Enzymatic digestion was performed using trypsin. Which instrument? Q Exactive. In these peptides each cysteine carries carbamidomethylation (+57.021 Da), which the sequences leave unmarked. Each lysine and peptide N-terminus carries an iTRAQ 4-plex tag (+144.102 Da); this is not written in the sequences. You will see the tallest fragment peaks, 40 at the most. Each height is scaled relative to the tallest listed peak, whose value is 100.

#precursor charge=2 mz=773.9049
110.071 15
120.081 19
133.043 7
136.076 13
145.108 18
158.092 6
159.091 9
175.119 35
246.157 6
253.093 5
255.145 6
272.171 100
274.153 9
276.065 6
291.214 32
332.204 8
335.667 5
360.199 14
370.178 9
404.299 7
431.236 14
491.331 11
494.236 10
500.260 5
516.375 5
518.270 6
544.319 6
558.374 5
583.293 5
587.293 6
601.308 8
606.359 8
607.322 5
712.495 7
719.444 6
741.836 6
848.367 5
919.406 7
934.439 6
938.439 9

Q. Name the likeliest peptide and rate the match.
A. {"GSAASTWELLDPR": 0.99}

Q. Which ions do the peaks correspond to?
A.
145.108: cleaved tag
158.092: y1-NH3
159.091: immonium W
175.119: y1
255.145: y2-NH3
272.171: y2
332.204: a3
360.199: b3
431.236: b4
500.260: b5-H2O
518.270: b5
601.308: b6-H2O
934.439: b8

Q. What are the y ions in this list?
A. y1 and y2.

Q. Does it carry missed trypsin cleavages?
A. Zero missed sites.

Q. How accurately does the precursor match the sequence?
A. Calculated m/z 773.9027 implies an error of +2.8 ppm.